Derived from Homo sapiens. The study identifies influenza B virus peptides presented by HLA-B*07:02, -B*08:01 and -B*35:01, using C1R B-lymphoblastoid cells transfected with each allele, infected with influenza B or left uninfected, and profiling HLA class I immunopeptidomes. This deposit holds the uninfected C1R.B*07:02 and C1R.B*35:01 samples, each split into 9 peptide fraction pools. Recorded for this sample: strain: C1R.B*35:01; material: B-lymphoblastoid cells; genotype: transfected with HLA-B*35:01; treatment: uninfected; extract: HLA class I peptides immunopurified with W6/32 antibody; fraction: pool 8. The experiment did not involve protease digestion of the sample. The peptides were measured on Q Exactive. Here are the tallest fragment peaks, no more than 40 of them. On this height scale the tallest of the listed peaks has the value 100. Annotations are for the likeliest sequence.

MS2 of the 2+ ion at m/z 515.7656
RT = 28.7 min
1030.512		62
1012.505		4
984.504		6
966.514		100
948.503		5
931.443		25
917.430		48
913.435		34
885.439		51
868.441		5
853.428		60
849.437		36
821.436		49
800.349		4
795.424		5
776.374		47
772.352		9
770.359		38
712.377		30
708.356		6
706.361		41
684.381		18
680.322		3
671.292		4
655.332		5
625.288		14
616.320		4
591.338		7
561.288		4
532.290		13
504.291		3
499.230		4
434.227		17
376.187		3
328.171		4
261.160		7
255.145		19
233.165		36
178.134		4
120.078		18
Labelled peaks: y2 +HV = 255.145 | y4 +PM(ox) = 499.230 | y5 +R = 655.332 | y5^2 = 328.171 | y6 +D = 770.359 | y7 +F = 917.430 | b2 +LF = 261.160 | b3 +D = 376.187 | b4 +R = 532.290 | b6 +PM(ox) = 776.374 | b7 +H = 913.435 | y5-64 = 591.338 | y6-64 = 706.361 | y7-64 = 853.428 | b6-64 = 712.377 | b7-64 = 849.437 | a2 = 233.165 | a4 = 504.291 | a7 = 885.439 | precursor = 1030.512
Possible sequences:
1. LFDRPM(ox)HV | 99%
Mods: oxidation on M6
Calculated monoisotopic mass: 1029.5066 Da
Explained intensity: 64%
Bond coverage: 6 of 7
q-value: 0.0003
Precursor neutral mass: 1029.517 Da